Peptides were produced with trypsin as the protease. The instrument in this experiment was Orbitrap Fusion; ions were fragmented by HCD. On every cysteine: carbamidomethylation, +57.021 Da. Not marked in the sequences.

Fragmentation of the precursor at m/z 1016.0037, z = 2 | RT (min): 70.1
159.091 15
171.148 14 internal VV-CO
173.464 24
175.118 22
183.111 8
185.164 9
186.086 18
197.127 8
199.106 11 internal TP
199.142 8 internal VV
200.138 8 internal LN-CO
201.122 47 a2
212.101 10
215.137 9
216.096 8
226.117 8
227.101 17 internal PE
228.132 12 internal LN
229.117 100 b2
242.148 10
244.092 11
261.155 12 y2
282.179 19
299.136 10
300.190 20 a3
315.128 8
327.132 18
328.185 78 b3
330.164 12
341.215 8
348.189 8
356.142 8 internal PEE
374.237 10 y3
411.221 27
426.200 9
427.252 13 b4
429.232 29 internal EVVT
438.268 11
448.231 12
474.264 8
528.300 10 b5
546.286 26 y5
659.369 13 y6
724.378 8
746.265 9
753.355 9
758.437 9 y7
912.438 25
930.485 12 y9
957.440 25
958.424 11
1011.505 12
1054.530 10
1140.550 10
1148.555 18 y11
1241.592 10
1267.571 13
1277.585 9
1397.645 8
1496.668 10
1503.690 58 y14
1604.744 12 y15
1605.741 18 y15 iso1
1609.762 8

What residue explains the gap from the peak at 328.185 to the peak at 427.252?
With a residue mass of 99.068, valine (V) matches the gap of 99.067.

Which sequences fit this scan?
1. VEVVTPEESMGDVIGDLNK (confidence 99%)

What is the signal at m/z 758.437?
The ion at m/z 758.437 is y7, corresponding to the last 7 residues (VIGDLNK), charge 1+.

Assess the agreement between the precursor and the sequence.
The calculated m/z is 1016.0012, so the error is +2.5 ppm.

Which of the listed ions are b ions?
b2, b3, b4 and b5.

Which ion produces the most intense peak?
Ion: b2. m/z: 229.117. Corresponds to the first 2 residues (VE), charge 1+.